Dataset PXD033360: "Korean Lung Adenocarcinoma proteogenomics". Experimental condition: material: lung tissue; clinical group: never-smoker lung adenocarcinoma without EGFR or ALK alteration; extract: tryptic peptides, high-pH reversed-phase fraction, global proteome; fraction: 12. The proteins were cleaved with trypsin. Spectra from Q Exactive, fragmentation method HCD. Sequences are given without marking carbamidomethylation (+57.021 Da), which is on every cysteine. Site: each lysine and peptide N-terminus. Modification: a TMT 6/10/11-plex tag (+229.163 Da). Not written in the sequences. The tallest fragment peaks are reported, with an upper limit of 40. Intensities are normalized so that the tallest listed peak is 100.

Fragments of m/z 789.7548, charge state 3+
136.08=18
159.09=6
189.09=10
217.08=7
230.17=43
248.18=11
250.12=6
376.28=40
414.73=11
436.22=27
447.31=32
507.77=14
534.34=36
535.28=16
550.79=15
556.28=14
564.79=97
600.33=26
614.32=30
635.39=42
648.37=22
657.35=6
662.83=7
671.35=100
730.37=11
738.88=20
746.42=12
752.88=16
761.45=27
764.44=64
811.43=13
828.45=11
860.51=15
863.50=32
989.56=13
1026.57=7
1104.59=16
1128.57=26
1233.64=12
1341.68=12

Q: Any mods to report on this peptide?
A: No, nothing to report.

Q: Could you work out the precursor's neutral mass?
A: 2366.243 Da, the result of (m/z minus 1.00728) times 3.

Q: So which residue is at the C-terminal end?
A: Lysine, symbol K.

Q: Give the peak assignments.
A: 376.28 = y1+; 447.31 = y2+; 534.34 = y3+; 635.39 = y4+; 764.44 = y5+; 863.50 = y6+; 1026.57 = y7+; 828.45 = b5+; 414.73 = b5++; 507.77 = b6++; 1128.57 = b7+; 564.79 = b7++; 614.32 = b8++; 1341.68 = b9+; 671.35 = b9++; 752.88 = b10++; 746.42 = y5-H2O+; 811.43 = b5-NH3+; 556.28 = b7-NH3++; 662.83 = b9-NH3++; 189.09 = int(TS); 136.08 = imm. Y; 159.09 = imm. W; 230.17 = intact tag

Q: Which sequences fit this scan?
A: NRAEQWNVNYVETSAK
Certainty: 99%

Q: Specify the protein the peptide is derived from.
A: Ras-related protein Ral-A (RALA, P11233), residues 144 to 159.

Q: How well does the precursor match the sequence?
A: The calculated m/z comes out at 789.7534, for an error of +1.7 ppm.